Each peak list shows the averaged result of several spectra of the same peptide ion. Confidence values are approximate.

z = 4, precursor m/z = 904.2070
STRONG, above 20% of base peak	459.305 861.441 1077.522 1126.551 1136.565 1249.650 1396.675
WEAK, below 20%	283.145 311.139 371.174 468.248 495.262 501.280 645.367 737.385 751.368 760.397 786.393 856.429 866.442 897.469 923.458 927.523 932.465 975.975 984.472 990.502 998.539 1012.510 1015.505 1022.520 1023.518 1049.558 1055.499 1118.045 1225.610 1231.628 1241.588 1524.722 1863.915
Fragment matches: 459.305 y4, 645.367 y6 +AD, 760.397 y7 +D, 861.441 y8 +T, 1077.522 y10 +SE, 1396.675 y13 +GVY, 1524.722 y14 +Q, 1863.915 y17 +PEL, 932.465 y17²⁺, 975.975 y18²⁺ +S, 1126.551 y21²⁺ +PGF, 751.368 y21³⁺, 311.139 b2 +YF, 495.262 b4 +LA, 737.385 b6 +LE, 866.442 b7 +E, 923.458 b8 +G, 1022.520 b9 +V, 1136.565 b10 +N, 1249.650 b11 +L, 1118.045 y21-NH3²⁺, 1231.628 b11-H2O, 283.145 a2, 468.248 internal PELQ, 1023.518 b9 13C
Candidate: YFLALEEGVNLLPGFSPELQGVYSETDADGVKR
Confidence in the match: secure, 99%
Modifications: none; Monoisotopic mass: 3612.7988 Da; Bonds covered: 18 of 32; Protein's organism: Escherichia coli; Order not shown by the fragments: Y1-F2, L3-A4, L5-E6, P13-F15, P17-L19, G21-Y23, S24-E25, A28-D29, G30-R33

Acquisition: Organism: Escherichia coli. Fragment ions were generated by HCD.